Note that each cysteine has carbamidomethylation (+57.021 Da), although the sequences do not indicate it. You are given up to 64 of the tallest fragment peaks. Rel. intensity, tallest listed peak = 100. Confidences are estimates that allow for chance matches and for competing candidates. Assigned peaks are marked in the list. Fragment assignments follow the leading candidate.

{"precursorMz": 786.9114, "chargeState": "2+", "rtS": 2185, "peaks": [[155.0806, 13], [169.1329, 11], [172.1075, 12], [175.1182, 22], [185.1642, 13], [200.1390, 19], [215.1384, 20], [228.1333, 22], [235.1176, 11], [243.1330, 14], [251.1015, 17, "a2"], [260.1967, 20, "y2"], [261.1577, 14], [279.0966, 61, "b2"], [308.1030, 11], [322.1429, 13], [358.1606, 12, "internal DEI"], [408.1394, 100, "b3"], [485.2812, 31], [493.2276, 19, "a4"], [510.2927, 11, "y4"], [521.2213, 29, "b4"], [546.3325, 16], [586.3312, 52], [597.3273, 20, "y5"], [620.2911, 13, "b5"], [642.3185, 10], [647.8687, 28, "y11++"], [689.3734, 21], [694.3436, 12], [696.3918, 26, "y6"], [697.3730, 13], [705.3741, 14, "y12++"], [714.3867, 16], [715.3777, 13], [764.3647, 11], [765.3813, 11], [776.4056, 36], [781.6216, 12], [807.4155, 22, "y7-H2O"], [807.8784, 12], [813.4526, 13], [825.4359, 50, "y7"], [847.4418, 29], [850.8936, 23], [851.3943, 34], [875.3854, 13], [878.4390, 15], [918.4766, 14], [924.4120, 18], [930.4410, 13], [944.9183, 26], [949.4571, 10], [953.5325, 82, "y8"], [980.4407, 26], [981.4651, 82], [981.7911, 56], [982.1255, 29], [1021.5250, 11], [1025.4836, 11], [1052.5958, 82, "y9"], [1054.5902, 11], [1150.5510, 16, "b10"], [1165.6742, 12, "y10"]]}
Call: YDEIVKEVSSYLK, confident, 99%
Modifications: none; Chemical formula: C72H113N15O24; Mass error: -0.0 ppm; Explained intensity: 41%; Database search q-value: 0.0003; Stretches of unproven order: L12-K13

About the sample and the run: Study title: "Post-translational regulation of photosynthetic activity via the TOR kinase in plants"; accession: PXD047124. Sample species: Nicotiana benthamiana. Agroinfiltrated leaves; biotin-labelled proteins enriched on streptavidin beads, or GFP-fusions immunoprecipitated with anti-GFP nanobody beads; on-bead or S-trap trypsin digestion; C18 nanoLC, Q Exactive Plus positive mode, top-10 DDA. Conditions of this sample: material: leaf; treatment: vehicle (DMSO). The digesting enzyme was trypsin. The fragmentation method was HCD.